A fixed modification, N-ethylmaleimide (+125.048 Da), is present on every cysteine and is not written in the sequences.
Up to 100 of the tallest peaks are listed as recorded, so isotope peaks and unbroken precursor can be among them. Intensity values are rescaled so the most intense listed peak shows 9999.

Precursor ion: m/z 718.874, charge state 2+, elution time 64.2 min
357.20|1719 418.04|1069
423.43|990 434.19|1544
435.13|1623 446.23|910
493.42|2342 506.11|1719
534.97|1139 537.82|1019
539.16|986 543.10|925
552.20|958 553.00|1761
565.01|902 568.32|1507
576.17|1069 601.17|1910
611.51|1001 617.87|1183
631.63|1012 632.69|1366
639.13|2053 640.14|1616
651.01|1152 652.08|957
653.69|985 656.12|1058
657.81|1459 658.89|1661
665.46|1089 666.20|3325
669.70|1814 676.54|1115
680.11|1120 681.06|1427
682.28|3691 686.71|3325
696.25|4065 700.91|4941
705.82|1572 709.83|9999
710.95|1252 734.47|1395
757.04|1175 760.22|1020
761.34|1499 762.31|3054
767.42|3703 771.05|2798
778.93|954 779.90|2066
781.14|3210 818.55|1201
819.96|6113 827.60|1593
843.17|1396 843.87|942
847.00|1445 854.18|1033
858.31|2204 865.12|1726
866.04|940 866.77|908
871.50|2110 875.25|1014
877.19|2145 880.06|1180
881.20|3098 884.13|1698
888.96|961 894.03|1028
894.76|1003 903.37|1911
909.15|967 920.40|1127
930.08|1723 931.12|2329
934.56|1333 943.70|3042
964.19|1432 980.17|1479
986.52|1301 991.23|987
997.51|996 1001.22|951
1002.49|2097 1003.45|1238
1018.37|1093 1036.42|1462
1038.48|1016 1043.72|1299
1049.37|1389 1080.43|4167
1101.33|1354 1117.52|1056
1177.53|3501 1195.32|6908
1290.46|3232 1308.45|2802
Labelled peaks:
ion	m/z
b3	357.20
b4	543.10
y4	552.20
b5	656.12
y5	666.20
parent-H2O++	709.83
y6	781.14
y8	1080.43
b9	1177.53
y9	1195.32
b10	1290.46
y10	1308.45
Rank 1: KLDWLDNEYIK [0.99]
Modifications: none | Calculated mass: 1435.7347 Da | Neutral mass: 1435.733 Da | Order taken from the database: E8-Y9

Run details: The proteins were cleaved with trypsin. The instrument in this experiment was Orbitrap Fusion Lumos; ions were fragmented by CID. Low-resolution MS/MS; allow 0.5 m/z on fragment masses.